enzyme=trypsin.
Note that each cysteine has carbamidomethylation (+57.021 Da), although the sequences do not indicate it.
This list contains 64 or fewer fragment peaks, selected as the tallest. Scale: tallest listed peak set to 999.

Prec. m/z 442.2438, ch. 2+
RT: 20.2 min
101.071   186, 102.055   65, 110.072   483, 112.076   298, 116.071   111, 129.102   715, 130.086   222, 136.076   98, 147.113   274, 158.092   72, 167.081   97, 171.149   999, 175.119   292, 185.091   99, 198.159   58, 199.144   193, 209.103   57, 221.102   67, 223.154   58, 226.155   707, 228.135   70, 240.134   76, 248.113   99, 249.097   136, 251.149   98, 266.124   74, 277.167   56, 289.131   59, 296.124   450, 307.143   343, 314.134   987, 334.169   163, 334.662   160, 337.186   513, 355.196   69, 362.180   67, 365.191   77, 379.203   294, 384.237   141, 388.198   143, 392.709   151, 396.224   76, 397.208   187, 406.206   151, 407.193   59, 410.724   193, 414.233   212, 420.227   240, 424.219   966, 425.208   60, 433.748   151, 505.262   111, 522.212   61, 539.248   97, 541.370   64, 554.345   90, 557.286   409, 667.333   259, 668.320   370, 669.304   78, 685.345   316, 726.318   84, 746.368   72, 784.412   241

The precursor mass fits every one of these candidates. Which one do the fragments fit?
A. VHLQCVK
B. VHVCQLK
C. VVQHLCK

It is C, VVQHLCK. Looking at matched b and y ions, we get 4 for A, 3 for B and 8 for C.

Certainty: 99%
Peak assignments: 147.113 y1 +K; 307.143 y2 +C; 420.227 y3 +L; 557.286 y4 +H; 685.345 y5 +Q; 784.412 y6 +V; 392.709 y6++; 199.144 b2 +VV; 129.102 y1-H2O; 130.086 y1-NH3; 289.131 y2-H2O; 668.320 y5-NH3; 334.662 y5-NH3++; 171.149 a2; 365.191 internal VQH; 101.071 immonium Q; 110.072 immonium H